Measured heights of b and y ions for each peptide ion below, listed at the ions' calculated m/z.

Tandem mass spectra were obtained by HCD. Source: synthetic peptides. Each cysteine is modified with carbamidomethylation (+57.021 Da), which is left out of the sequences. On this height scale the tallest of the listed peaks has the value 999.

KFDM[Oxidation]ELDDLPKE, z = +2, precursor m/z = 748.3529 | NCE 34
1367.604 <20> y11
1220.550 <30> b10
1123.498 <220> b9
1105.508 <50> y9
1010.414 <230> b8
958.473 <20> y8
895.387 <80> b7
829.430 <30> y7
780.360 <60> b6
716.346 <200> y6
667.276 <50> b5
601.319 <70> y5
538.233 <20> b4
505.710 <10> b8++
486.292 <150> y4
391.198 <90> b3
373.208 <999> y3
276.155 <320> y2
148.060 <30> y1

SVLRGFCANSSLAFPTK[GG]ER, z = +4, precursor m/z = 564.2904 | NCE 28
1179.557 <30> b11
1005.493 <30> b9
962.505 <190> y7
891.451 <290> b8
820.413 <80> b7
744.400 <999> y5
690.018 <30> y17+++
682.343 <50> b13++
660.383 <70> b6
647.347 <150> y4
646.824 <30> b12++
625.330 <40> y10++
590.282 <50> b11++
581.282 <90> y14+++
546.766 <60> b10++
546.299 <100> y3
503.250 <30> b9++
481.756 <20> y7++
456.293 <20> b4
455.237 <20> y11+++
446.238 <120> y6++
410.710 <30> b7++
372.704 <440> y5++
304.162 <20> y2
187.108 <120> b2
175.119 <20> y1

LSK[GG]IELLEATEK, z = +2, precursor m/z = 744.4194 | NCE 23
1341.726 <30> b11
1287.715 <50> y10
1212.683 <50> b10
1111.636 <80> b9
1045.578 <779> y9
1040.599 <100> b8
932.494 <839> y8
911.556 <170> b7
803.451 <280> y7
798.472 <170> b6
690.367 <220> y6
687.877 <669> y11++
685.388 <170> b5
644.361 <999> y10++
577.283 <300> y5
556.345 <410> b4
448.240 <150> y4
443.261 <430> b3
377.203 <110> y3
276.155 <50> y2
201.123 <30> b2
147.113 <70> y1

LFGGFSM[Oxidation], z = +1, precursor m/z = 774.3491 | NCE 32
661.265 <90> y6
609.303 <30> b6
522.271 <50> b5
514.197 <190> y5
457.175 <70> y4
400.154 <190> y3
375.203 <190> b4
318.181 <50> b3
261.160 <130> b2
253.085 <999> y2
166.053 <340> y1

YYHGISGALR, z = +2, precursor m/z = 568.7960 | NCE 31
849.389 <10> b8
810.458 <180> y8
673.399 <529> y7
634.298 <20> b5
616.378 <90> y6
521.214 <40> b4
503.294 <130> y5
487.264 <100> y9++
464.193 <150> b3
416.262 <30> y4
405.733 <999> y8++
327.134 <10> b2
175.119 <40> y1

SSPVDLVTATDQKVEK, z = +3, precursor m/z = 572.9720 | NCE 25
1118.605 <22> y10
1019.537 <133> y9
918.489 <44> y8
847.452 <44> y7
771.922 <999> y14++
746.404 <22> y6
723.396 <178> y13++
673.862 <333> y12++
631.377 <22> y5
616.348 <44> y11++
559.806 <44> y10++
510.272 <44> y9++
316.192 <22> y5++
175.071 <178> b2

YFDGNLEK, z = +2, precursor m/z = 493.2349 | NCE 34
822.399 <519> y7
675.331 <999> y6
560.304 <430> y5
503.282 <40> y4
426.166 <20> b3
411.703 <10> y7++
389.239 <160> y3
311.139 <70> b2
276.155 <220> y2
147.113 <140> y1

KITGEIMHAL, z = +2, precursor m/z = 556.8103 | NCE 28
984.518 <302> y9
910.482 <114> b8
871.434 <999> y8
773.423 <395> b7
770.387 <156> y7
642.382 <73> b6
584.323 <62> y5
529.298 <42> b5
491.263 <635> b9++
471.238 <114> y4
455.744 <843> b8++
343.234 <52> b3
340.198 <302> y3
242.186 <187> b2
203.139 <114> y2
132.102 <52> y1

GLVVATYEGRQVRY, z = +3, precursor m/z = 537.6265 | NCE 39
907.474 <10> y7
890.462 <190> b9
778.432 <20> y6
720.883 <350> y12++
704.398 <20> b7
671.349 <909> y11++
621.815 <999> y10++
586.296 <270> y9++
565.309 <80> y4
535.773 <100> y8++
454.241 <90> y7++
437.251 <40> y3
389.720 <260> y6++
369.250 <20> b4
338.182 <50> y2
270.181 <360> b3
182.081 <50> y1
171.113 <659> b2

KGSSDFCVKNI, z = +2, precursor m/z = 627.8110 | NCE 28
1126.520 <92> y10
1069.498 <19> y9
1009.477 <444> b9
881.382 <758> b8
782.314 <222> b7
780.407 <55> y6
633.339 <55> y5
622.283 <148> b6
562.264 <999> b10++
505.242 <92> b9++
475.215 <222> b5
473.308 <74> y4
391.661 <55> b7++
374.240 <481> y3
360.188 <19> b4
273.156 <37> b3
246.145 <721> y2
186.124 <92> b2
132.102 <55> y1

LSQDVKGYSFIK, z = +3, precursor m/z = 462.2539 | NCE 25
1125.557 <10> b10
1056.572 <20> y9
941.545 <10> y8
842.477 <30> y7
714.382 <90> y6
636.335 <999> y11++
592.819 <200> y10++
528.790 <50> y9++
494.297 <20> y4
471.276 <130> y8++
444.209 <30> b4
421.742 <30> y7++
260.197 <10> y2
201.123 <50> b2
147.113 <40> y1

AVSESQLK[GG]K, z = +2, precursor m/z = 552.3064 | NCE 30
957.500 <30> b8
933.500 <999> y7
846.468 <130> y6
717.425 <390> y5
630.393 <70> y4
516.788 <60> y8++
502.335 <120> y3
467.254 <240> y7++
423.738 <10> y6++
389.251 <150> y2
387.187 <20> b4
359.216 <30> y5++
258.145 <70> b3
171.113 <340> b2
147.113 <90> y1

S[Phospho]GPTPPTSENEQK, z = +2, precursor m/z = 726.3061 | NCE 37
1130.532 <220> y10
1029.485 <999> y9
932.432 <390> y8
835.379 <100> y7
734.332 <130> y6
647.299 <50> y5
518.257 <100> y4
515.246 <440> y9++
466.720 <100> y8++
423.128 <30> b4
322.080 <30> b3
275.171 <60> y2
147.113 <60> y1